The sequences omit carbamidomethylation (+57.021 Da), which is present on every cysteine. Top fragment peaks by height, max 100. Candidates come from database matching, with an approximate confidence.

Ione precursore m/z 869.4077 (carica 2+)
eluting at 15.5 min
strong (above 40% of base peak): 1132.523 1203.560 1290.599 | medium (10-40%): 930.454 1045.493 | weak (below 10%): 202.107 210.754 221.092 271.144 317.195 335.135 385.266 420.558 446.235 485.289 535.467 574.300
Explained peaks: [(317.195, "y3"), (446.235, "y4"), (574.300, "y5"), (1045.493, "y9"), (1132.523, "y10"), (1203.560, "y11"), (1290.599, "y12"), (221.092, "b2"), (335.135, "b3")]
Best hit: YGNLSASDEQVQEAAR (0.99)
Modified residues: none; Intensity explained: 90%; Backbone bonds with an ion: 9 of 15; Protein: ATP-binding cassette half-transporter cadmium sensitive 1 (Cds1, Q6VTH1); Position in protein: 740-755; Organism: Chlamydomonas reinhardtii; Precursor neutral mass: 1736.801 Da

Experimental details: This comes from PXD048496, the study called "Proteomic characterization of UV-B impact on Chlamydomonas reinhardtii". Source organism: Chlamydomonas reinhardtii. The study examines how UV-B exposure changes the proteome of the green alga Chlamydomonas reinhardtii, with attention to photoprotection and light-harvesting complex proteins. Cells were exposed to UV-B or kept under a UV-B-blocking filter, both under dim white light, for 16 h, in three biological replicates each. Sample conditions: material: cells, membrane-enriched pellet; treatment: control (UV-B blocked); time: 16 h; medium: High Salt Medium. Peptides were generated by digestion with trypsin. MS used: Q Exactive HF.